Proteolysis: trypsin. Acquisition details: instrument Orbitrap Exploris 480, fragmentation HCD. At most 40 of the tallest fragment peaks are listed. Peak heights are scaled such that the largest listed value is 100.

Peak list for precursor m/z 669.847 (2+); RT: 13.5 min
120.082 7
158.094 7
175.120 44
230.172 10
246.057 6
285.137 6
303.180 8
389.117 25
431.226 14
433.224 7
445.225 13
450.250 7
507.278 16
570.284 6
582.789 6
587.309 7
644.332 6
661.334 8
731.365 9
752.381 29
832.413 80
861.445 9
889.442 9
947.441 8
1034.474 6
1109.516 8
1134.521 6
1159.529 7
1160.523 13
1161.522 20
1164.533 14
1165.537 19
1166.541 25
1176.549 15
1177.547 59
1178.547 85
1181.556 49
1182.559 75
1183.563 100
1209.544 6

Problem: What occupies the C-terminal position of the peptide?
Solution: Arginine, written R.

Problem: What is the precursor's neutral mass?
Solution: With 1.00728 as the proton mass, (m/z − 1.00728) × 2 = 1337.679 Da.

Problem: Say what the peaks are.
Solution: [(175.12, "y1"), (303.18, "y2"), (450.25, "y3"), (587.31, "y4"), (644.33, "y5"), (731.37, "y6"), (832.41, "y7"), (947.44, "y8"), (507.28, "b2"), (752.38, "b5"), (889.44, "b6"), (445.23, "b6^2"), (582.79, "b8^2"), (158.09, "y1-NH3"), (433.22, "y3-NH3"), (570.28, "y4-NH3"), (861.45, "a6"), (661.33, "precursor-NH3^2"), (120.08, "imm F")]

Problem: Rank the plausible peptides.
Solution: (tmtpro)-SDTSGHFQR
Confidence: 0.99
Lower-ranked matches: none

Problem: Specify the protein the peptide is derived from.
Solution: Annexin A11 (Anxa11, P97384), residues 326 to 334.

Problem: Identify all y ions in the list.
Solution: y1, y2, y3, y4, y5, y6, y7 and y8.

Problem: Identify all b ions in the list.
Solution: b2, b5, b6 and b8.

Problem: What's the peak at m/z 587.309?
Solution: What appears at m/z 587.309 is y4, namely the last 4 residues (HFQR), charge 1+.